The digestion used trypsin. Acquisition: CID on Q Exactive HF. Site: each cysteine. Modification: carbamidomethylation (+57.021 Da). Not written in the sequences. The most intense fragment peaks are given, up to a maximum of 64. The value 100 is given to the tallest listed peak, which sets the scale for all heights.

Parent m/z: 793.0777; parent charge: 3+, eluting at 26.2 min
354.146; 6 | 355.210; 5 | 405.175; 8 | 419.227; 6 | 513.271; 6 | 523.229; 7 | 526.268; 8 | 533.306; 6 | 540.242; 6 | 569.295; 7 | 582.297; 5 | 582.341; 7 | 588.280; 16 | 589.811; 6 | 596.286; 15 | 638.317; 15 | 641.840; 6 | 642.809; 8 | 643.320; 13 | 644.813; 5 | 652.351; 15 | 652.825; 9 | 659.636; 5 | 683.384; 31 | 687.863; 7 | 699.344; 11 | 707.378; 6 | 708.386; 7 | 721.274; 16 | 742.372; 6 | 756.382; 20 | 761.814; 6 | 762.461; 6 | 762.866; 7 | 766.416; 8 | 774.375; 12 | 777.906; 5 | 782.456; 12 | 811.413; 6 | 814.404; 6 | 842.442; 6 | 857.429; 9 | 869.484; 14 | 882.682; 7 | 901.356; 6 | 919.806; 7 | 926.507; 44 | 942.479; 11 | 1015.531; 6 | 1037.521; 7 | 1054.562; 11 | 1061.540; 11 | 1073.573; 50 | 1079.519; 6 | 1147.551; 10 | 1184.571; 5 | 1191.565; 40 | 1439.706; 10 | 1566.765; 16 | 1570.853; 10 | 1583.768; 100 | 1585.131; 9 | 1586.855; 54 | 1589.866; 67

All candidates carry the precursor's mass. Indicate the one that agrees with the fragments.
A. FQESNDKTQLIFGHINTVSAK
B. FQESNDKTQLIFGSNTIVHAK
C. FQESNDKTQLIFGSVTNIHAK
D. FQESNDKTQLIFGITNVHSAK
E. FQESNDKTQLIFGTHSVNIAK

C, sequence FQESNDKTQLIFGSVTNIHAK.

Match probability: 99%
Fragment matches:
355.21  y3
405.18  b3
582.34  y5
596.29  b10²⁺
652.83  b11²⁺
683.38  y6
721.27  b6
782.46  y7
869.48  y8
926.51  y9
1073.57  y10
1191.57  b10